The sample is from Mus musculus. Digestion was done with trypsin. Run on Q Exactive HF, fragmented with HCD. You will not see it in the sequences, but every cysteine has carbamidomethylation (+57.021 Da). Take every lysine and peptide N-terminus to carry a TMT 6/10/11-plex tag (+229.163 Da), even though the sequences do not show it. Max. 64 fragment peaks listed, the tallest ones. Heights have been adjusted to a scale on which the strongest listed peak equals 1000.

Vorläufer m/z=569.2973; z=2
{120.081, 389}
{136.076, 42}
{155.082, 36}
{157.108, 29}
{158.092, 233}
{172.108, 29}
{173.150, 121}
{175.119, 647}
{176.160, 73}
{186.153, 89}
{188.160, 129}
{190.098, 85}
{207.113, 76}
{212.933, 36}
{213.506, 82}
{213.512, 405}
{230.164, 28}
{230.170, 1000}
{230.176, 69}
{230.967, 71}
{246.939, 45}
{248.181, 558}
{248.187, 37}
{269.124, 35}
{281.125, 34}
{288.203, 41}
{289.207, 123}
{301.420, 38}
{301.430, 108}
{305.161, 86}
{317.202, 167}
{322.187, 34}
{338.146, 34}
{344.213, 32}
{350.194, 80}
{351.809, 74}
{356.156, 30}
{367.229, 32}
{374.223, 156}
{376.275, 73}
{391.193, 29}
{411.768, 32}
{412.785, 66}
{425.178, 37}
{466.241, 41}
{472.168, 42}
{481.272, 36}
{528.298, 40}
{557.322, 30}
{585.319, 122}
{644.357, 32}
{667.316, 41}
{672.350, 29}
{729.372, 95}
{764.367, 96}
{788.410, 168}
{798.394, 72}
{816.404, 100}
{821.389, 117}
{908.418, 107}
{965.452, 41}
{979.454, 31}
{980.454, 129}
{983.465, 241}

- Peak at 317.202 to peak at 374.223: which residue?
  The distance between the peaks is 57.021, which fits the residue mass of glycine (G), 57.021.

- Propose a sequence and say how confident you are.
  SGPGGSGSFR
Confidence in the match: confident, 99%
Runners-up: none

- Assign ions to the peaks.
  120.08	immonium F
157.11	y1-H2O
158.09	y1-NH3
175.12	y1
230.17	cleaved tag
269.12	GPGG internal
289.21	a1
305.16	y2-NH3
317.20	b1
322.19	y2
356.16	PGGSG internal
374.22	b2
466.24	y4
528.30	b4
557.32	a5
585.32	b5
644.36	a6
667.32	y7
672.35	b6
729.37	b7
764.37	y8
788.41	a8
798.39	b8-H2O
816.40	b8
821.39	y9

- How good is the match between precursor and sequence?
  We calculate m/z 569.2961, so the error is +2.0 ppm.

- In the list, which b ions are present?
  b1, b2, b4, b5, b6, b7 and b8.

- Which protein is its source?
  Alpha-internexin (Ina, P46660), residues 30 to 39.